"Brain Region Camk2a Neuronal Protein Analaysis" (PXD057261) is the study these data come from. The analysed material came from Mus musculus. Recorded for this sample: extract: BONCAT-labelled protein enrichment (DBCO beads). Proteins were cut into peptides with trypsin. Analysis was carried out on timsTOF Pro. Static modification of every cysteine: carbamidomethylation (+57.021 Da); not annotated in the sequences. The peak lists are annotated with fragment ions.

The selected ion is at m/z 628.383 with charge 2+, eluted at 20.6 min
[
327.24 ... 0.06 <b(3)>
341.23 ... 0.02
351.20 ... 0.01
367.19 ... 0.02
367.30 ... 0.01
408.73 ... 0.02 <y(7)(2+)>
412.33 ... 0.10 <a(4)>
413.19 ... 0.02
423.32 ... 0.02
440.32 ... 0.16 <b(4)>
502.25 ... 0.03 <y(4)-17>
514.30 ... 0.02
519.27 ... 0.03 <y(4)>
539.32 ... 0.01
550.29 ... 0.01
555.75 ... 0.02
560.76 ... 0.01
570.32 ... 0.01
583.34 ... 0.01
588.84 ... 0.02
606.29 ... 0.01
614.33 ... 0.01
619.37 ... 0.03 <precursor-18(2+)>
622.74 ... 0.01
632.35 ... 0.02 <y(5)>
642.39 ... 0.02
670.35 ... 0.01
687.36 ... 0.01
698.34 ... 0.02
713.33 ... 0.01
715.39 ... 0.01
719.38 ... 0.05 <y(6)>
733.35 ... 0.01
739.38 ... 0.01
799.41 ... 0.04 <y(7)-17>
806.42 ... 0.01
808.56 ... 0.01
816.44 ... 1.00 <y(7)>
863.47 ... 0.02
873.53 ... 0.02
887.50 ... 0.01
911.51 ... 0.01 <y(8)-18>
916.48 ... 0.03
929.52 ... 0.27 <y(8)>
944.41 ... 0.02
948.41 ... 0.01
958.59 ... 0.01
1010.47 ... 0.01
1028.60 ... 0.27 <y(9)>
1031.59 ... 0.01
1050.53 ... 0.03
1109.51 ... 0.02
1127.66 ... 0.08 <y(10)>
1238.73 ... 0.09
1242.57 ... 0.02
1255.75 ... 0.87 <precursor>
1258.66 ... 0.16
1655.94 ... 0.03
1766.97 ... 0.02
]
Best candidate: KVVLPSLACLR (confidence 99%)
Modifications: only the fixed ones; Molecular formula: C56H102N16O14S; Calculated mass: 1254.7482 Da; Intensity explained: 77%; Measured neutral mass: 1254.751 Da